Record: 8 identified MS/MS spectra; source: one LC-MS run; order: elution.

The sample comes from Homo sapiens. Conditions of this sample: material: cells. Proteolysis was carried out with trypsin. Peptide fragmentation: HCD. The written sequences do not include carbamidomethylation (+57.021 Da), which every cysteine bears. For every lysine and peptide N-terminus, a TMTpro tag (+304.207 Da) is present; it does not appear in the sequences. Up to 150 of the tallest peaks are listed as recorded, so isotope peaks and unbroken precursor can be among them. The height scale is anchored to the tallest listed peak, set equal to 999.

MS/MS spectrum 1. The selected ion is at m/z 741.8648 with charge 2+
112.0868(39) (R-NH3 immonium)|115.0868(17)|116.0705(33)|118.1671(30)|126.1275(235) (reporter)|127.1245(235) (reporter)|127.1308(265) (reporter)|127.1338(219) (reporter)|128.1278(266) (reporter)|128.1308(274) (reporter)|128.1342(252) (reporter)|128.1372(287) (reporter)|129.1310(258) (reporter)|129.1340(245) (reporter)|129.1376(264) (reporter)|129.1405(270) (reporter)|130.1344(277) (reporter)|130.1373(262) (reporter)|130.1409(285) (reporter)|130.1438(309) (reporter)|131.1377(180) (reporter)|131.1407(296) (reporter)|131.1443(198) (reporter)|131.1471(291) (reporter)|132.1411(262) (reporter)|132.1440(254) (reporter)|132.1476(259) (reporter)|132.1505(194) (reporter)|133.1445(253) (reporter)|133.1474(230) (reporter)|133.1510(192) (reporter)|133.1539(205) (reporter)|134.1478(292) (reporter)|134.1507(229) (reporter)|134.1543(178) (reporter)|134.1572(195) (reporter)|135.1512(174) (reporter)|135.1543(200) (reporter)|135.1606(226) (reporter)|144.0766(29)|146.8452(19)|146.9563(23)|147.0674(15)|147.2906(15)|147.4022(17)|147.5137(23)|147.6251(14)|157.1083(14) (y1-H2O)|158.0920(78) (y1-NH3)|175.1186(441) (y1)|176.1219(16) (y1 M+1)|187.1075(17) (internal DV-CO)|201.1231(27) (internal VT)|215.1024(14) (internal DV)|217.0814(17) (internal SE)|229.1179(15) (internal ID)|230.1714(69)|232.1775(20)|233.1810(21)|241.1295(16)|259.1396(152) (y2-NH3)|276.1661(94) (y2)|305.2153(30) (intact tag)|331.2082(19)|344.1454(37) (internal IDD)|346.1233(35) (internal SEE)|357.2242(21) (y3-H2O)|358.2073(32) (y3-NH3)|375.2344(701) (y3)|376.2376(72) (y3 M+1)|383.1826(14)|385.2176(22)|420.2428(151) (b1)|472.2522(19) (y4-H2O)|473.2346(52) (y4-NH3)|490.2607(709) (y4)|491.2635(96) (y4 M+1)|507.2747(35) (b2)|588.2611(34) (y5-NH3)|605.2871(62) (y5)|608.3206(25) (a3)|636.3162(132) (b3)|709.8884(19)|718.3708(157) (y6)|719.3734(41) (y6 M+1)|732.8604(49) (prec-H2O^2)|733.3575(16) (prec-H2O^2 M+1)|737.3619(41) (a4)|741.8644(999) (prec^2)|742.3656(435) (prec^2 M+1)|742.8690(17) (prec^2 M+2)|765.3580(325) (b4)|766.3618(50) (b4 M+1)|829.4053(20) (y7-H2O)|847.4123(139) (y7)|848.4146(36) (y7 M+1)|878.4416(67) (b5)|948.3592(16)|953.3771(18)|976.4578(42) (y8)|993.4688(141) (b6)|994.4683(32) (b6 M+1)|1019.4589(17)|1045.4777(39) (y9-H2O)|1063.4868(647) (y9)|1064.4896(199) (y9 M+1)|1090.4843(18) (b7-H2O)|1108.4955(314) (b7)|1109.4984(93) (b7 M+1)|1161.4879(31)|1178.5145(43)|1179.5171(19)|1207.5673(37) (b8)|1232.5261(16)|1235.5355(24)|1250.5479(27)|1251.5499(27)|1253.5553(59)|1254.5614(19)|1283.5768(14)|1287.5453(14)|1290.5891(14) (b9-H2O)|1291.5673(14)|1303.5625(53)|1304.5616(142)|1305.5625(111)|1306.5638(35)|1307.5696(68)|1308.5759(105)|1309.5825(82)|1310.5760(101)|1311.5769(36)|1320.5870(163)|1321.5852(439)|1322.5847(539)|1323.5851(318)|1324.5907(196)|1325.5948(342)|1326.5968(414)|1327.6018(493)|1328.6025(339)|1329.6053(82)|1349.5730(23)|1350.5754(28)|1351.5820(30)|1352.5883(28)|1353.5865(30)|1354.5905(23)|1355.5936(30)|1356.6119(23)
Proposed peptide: DSEEIDDVTR (99%)
Precursor error: -1.3 ppm
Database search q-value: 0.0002
Taxon: Homo sapiens
Precursor neutral mass: 1481.715 Da

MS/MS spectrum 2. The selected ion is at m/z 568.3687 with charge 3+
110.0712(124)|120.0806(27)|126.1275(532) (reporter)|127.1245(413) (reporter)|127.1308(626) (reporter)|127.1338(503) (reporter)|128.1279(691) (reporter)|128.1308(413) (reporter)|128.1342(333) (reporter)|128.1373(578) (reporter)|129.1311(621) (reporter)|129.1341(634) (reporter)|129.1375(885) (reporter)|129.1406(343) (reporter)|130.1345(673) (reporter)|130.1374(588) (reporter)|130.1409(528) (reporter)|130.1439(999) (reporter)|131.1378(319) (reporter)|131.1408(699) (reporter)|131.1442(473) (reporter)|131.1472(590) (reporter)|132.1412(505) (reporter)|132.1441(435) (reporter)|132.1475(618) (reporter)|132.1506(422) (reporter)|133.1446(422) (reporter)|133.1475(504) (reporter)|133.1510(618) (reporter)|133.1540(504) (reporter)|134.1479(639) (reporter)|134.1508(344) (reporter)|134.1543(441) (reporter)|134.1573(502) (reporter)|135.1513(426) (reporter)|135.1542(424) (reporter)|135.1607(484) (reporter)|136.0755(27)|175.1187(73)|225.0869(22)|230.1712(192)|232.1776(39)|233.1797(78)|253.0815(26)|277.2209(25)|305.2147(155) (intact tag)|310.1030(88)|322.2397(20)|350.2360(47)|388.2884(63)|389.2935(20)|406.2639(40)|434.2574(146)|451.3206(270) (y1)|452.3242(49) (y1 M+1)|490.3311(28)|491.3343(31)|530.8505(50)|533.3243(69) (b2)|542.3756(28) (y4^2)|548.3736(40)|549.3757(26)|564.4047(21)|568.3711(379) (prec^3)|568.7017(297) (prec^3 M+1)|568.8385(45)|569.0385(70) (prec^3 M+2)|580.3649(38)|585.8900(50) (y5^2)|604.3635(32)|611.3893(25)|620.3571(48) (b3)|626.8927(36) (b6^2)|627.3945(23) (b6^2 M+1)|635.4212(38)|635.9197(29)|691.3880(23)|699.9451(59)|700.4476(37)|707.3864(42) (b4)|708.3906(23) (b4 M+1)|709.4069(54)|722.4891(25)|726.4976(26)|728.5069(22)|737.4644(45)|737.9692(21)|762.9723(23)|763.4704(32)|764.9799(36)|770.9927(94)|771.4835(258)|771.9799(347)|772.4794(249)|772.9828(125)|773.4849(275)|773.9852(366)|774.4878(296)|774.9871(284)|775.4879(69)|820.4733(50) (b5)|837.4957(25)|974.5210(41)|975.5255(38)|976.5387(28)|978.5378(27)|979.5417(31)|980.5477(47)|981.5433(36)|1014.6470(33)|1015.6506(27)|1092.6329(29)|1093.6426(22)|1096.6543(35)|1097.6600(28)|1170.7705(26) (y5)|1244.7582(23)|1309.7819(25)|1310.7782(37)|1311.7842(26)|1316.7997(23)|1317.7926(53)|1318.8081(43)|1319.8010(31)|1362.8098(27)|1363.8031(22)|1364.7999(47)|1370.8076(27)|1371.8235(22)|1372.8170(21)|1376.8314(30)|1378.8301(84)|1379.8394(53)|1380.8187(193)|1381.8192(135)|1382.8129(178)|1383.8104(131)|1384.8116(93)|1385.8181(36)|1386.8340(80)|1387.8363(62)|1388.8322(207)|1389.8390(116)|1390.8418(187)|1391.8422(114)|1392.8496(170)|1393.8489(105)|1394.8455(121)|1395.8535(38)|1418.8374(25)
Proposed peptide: LDSSLKK (90%)
Precursor error: +1.9 ppm
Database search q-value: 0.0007
Taxon: Homo sapiens
Precursor neutral mass: 1702.084 Da

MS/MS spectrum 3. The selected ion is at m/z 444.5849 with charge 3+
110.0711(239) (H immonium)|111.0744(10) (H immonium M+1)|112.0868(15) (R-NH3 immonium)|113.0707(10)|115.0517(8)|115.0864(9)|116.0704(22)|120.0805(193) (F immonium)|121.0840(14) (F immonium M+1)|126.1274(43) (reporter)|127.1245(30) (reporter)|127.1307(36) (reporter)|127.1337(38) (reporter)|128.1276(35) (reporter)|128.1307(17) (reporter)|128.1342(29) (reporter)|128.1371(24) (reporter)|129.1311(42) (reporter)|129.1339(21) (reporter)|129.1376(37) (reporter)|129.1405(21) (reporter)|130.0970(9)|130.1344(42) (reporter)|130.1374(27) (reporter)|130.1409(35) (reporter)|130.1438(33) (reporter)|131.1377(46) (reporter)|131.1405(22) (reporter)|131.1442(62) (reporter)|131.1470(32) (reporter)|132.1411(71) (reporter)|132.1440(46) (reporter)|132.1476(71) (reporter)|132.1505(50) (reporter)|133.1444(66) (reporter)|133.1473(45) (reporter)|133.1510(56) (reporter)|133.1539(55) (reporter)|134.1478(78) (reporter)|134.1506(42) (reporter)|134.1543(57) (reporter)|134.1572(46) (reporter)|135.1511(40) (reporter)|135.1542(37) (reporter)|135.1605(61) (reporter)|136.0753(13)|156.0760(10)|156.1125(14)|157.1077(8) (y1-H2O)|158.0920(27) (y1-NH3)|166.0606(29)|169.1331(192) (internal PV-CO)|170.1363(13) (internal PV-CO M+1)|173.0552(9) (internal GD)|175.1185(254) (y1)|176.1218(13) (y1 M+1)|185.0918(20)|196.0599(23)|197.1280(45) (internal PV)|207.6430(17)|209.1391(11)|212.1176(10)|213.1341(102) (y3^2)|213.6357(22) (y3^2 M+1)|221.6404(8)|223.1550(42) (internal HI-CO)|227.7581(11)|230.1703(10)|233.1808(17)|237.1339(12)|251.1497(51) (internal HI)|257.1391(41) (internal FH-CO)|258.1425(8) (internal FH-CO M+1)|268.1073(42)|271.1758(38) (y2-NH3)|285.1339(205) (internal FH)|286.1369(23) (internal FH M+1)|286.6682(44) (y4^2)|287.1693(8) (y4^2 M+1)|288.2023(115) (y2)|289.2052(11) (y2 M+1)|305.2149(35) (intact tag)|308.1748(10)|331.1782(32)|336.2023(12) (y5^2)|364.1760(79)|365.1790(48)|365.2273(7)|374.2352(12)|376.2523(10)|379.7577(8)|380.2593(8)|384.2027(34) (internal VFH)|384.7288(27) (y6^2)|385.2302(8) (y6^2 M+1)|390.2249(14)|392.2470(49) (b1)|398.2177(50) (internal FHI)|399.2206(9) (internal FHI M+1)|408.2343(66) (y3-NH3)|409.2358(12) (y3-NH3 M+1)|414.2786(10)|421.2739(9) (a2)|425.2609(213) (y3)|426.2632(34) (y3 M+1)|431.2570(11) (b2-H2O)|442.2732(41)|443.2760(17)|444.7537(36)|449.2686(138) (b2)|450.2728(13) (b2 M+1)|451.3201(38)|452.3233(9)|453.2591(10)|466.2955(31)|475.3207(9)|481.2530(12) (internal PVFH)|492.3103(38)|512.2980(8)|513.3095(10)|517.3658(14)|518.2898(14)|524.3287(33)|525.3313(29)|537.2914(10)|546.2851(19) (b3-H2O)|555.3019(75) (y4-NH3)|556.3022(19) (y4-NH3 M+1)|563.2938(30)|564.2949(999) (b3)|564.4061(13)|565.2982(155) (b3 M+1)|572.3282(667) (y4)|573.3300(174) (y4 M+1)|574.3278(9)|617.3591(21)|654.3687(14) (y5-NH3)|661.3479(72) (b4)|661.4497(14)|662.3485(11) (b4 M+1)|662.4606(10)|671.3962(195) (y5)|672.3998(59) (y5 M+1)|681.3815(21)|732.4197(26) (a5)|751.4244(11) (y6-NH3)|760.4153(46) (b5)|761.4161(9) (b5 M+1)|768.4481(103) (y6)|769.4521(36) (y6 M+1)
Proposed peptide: SGDPVFHIR (99%)
Precursor error: +0.8 ppm
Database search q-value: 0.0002
Taxon: Homo sapiens
Precursor neutral mass: 1330.733 Da

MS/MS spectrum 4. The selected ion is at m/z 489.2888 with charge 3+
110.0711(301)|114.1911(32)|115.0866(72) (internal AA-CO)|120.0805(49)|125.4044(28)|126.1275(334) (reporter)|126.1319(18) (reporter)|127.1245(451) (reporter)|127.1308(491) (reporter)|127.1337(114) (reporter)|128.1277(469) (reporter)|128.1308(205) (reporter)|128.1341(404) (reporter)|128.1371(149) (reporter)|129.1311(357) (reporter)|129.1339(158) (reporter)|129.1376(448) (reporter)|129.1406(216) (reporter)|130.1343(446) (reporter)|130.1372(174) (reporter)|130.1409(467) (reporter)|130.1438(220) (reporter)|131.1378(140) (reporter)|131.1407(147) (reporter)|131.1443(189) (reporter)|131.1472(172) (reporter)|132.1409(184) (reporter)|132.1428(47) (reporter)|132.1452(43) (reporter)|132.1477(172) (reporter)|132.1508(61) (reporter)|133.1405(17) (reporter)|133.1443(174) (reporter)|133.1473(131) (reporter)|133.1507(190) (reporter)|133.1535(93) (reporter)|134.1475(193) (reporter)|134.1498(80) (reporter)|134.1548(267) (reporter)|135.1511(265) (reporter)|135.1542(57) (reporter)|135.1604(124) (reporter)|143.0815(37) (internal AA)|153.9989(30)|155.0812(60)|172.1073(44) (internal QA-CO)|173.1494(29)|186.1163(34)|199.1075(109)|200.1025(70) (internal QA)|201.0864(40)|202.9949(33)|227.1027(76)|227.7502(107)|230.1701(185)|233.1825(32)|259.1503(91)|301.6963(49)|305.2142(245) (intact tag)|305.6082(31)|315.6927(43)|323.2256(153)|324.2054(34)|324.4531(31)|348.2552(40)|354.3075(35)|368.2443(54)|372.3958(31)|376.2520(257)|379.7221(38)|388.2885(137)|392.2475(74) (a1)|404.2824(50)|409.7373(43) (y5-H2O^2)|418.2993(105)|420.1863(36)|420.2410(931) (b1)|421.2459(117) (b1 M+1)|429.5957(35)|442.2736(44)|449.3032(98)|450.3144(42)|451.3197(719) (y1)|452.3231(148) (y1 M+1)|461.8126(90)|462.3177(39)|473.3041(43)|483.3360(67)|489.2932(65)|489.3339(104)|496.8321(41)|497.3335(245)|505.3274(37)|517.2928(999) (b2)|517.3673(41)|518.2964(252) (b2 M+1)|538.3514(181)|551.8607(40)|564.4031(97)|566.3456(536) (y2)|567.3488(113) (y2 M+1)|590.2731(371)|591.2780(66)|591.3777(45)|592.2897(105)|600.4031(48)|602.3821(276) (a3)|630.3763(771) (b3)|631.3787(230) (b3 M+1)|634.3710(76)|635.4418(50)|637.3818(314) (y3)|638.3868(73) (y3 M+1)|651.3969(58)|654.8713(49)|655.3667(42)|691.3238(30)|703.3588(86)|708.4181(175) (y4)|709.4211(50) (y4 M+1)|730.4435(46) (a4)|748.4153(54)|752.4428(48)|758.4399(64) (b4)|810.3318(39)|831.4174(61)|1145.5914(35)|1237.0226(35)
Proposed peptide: DPLQAADK (99%)
Precursor error: +0.8 ppm
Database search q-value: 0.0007
Taxon: Homo sapiens
Precursor neutral mass: 1464.845 Da

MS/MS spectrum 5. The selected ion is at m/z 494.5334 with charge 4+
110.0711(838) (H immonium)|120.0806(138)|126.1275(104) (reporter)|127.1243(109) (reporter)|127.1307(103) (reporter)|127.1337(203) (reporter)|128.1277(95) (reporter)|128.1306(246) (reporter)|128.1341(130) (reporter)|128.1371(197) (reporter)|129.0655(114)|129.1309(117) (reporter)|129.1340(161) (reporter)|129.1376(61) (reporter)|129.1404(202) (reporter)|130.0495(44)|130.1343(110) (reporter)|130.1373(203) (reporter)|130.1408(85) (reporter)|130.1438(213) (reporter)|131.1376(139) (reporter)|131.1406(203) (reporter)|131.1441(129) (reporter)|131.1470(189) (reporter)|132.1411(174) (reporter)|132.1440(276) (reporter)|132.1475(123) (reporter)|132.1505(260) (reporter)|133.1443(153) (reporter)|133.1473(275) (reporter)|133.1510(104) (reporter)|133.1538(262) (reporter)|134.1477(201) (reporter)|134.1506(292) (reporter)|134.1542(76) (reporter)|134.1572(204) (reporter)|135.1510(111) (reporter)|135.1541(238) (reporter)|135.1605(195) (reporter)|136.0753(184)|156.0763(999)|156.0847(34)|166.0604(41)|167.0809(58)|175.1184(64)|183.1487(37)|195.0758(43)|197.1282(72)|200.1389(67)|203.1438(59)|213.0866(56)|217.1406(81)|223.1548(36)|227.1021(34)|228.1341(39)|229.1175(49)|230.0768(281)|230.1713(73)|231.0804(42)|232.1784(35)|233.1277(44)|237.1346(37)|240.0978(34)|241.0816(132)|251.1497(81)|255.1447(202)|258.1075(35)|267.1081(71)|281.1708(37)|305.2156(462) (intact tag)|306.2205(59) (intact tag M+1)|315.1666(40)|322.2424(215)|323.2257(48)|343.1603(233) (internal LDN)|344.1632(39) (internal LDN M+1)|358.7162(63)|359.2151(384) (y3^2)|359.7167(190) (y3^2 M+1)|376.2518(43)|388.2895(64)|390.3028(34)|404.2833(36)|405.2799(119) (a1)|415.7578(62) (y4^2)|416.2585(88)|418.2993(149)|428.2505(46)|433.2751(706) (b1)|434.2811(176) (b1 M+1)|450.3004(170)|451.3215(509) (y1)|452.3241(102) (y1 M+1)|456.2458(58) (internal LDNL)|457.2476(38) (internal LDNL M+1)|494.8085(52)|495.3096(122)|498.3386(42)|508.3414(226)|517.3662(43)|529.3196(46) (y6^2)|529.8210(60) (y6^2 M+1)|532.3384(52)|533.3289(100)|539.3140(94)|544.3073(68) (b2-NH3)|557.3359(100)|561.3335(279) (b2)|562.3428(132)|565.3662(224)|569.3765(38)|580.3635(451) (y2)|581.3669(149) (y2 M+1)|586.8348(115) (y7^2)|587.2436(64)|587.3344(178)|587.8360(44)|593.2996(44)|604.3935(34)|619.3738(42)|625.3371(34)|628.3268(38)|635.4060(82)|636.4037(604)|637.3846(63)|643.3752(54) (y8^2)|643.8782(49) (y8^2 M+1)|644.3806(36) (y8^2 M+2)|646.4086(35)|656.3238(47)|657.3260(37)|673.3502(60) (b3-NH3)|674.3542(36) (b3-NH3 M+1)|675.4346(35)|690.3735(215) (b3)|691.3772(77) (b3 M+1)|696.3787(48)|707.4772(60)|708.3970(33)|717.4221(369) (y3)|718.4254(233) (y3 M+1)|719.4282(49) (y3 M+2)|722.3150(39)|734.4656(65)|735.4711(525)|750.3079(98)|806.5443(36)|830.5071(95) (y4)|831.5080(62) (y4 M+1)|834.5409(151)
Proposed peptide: QQELDNLLHEK (99%)
Precursor error: +0.7 ppm
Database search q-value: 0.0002
Taxon: Homo sapiens
Precursor neutral mass: 1974.104 Da

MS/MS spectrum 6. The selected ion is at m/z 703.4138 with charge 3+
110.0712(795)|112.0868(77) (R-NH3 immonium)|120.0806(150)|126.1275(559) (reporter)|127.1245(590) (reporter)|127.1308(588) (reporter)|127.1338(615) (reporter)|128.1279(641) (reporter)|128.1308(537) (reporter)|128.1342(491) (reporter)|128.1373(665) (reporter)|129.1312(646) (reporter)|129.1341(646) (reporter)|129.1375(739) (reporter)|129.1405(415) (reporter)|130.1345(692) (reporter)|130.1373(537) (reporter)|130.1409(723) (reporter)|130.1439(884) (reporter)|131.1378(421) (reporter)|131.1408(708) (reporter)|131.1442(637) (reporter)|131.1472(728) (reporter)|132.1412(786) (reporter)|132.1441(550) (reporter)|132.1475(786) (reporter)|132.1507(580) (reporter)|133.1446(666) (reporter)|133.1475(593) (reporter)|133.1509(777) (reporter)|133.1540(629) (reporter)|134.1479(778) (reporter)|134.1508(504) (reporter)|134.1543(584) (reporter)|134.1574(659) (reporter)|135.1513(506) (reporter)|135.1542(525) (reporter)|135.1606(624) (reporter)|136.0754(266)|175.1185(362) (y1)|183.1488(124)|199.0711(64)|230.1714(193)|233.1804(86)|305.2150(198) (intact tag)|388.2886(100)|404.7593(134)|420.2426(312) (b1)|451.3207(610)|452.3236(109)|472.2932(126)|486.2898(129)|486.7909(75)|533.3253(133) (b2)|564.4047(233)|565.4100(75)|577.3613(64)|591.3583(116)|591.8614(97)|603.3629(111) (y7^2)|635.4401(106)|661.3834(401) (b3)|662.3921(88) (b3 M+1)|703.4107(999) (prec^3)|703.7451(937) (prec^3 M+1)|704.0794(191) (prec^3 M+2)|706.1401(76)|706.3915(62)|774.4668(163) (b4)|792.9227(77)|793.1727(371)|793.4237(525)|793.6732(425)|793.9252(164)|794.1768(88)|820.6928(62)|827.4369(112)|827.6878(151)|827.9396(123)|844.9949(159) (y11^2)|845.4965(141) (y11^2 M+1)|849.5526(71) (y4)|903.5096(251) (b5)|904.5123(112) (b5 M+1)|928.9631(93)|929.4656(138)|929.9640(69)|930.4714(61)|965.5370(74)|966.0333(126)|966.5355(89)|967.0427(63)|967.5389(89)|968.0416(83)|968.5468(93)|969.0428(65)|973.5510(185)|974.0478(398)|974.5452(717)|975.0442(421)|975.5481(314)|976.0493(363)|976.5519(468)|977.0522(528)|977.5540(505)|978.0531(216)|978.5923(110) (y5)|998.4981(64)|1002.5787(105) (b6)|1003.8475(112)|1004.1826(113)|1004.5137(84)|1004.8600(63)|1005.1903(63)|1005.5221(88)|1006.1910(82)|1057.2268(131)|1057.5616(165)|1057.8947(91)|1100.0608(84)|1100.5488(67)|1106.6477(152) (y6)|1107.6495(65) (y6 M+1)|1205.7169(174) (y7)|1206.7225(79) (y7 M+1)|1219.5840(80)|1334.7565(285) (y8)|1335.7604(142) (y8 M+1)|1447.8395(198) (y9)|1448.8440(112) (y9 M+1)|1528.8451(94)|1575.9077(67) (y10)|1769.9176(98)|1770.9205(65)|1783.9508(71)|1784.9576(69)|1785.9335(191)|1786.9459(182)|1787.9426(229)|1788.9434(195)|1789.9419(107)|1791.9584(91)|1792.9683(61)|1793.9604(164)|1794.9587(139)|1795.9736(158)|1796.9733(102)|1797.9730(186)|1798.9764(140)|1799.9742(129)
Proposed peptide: DLQIEVQEELKR (99%)
Precursor error: +2.9 ppm
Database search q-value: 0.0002
Taxon: Homo sapiens
Precursor neutral mass: 2107.220 Da

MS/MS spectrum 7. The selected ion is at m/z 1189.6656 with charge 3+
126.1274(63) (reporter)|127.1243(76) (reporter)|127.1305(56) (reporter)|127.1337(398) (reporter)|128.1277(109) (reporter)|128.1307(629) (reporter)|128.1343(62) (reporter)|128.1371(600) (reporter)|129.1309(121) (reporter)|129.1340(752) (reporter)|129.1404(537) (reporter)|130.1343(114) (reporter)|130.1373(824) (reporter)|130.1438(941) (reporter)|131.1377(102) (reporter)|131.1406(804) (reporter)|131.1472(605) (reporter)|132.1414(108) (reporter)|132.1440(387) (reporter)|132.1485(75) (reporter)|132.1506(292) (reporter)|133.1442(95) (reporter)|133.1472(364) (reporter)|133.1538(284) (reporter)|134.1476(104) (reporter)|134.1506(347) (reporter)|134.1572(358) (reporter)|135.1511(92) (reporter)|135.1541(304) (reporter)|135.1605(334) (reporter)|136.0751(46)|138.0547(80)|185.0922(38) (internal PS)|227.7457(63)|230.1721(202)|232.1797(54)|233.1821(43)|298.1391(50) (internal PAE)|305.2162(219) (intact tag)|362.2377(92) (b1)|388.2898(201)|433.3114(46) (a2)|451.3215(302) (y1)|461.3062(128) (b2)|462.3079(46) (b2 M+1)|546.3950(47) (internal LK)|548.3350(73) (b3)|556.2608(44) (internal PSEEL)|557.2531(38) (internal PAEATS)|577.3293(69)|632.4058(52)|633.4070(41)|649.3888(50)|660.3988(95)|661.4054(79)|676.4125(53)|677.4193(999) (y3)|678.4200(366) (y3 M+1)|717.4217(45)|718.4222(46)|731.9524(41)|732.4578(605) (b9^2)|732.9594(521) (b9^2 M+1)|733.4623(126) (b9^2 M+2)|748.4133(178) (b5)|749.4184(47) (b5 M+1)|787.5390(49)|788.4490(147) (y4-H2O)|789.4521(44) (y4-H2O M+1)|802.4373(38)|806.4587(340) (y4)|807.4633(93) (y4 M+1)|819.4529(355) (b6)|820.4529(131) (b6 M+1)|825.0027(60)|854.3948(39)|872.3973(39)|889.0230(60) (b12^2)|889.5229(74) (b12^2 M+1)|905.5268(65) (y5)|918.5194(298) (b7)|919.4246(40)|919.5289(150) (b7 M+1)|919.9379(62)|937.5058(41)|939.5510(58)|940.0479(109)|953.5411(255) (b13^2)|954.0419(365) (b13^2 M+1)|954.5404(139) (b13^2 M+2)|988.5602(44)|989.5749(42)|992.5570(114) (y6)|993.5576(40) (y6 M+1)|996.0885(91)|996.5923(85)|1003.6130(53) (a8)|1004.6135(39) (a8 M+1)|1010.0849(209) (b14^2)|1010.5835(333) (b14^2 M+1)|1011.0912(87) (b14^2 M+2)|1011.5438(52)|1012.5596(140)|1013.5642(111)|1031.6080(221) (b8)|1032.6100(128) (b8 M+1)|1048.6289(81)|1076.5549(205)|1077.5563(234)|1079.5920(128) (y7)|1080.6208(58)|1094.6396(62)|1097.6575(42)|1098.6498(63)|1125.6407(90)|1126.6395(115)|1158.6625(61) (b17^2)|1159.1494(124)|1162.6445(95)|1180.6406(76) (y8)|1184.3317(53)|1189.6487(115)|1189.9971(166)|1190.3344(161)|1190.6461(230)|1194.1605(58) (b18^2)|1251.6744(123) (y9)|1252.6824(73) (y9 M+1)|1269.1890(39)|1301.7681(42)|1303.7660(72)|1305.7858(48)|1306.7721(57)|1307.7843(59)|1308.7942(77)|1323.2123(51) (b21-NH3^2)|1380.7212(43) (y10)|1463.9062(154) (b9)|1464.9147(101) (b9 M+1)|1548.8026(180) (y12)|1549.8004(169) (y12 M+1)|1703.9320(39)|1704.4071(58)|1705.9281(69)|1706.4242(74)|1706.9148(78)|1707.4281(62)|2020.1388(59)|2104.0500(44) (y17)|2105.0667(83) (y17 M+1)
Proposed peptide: GVSEAAVLKPSEELPAEATSSVEPEK (90%)
Precursor error: +5.6 ppm
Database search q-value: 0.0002
Taxon: Homo sapiens
Precursor neutral mass: 3565.975 Da

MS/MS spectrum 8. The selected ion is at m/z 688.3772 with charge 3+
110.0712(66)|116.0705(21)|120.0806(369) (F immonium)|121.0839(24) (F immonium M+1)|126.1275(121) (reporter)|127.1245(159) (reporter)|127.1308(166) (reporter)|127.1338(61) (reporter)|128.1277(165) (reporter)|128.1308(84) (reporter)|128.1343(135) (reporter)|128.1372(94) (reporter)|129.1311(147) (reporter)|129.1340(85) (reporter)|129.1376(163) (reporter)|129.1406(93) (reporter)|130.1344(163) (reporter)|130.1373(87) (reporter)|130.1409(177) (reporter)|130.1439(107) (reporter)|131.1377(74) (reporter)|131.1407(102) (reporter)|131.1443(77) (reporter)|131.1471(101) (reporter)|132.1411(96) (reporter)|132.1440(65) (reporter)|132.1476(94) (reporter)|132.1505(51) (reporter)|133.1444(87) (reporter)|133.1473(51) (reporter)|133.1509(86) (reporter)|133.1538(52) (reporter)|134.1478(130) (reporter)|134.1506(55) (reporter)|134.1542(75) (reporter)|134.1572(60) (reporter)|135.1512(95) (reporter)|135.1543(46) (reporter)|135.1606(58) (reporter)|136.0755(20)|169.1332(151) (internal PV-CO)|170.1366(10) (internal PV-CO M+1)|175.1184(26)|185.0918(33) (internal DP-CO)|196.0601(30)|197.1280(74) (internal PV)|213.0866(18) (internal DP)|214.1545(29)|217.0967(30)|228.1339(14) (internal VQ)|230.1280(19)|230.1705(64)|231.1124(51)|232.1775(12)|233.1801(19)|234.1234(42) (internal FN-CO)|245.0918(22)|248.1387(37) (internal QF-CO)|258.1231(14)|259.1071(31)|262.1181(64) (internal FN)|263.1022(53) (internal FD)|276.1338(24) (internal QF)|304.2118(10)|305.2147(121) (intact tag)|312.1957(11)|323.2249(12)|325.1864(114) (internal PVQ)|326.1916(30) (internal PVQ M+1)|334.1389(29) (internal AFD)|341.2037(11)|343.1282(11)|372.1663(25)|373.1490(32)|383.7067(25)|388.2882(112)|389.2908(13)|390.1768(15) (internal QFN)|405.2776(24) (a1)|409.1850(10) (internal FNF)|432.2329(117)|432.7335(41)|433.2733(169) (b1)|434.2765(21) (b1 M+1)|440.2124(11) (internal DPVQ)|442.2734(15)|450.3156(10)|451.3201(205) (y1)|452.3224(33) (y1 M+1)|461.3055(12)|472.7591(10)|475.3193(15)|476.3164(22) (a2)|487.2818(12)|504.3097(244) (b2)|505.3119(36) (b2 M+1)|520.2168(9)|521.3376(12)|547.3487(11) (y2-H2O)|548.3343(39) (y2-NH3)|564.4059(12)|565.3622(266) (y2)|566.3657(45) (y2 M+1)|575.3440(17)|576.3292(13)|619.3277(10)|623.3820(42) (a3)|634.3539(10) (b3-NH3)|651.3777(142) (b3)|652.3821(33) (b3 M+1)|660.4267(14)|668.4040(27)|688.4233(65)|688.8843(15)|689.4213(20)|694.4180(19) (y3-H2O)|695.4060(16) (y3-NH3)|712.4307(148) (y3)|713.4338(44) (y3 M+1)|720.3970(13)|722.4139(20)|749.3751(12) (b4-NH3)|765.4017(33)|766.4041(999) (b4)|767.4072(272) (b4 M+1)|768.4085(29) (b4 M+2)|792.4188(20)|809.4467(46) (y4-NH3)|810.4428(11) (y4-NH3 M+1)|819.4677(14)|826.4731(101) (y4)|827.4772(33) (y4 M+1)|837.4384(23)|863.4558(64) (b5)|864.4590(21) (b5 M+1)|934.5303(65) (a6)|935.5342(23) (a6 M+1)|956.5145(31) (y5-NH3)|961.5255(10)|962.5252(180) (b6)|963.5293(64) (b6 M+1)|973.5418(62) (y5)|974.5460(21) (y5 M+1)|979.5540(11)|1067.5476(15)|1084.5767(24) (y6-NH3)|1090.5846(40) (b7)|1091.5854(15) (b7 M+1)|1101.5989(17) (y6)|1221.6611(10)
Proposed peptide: QAFDPVQFNFNK (99%)
Precursor error: -1.7 ppm
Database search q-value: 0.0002
Taxon: Homo sapiens
Precursor neutral mass: 2062.110 Da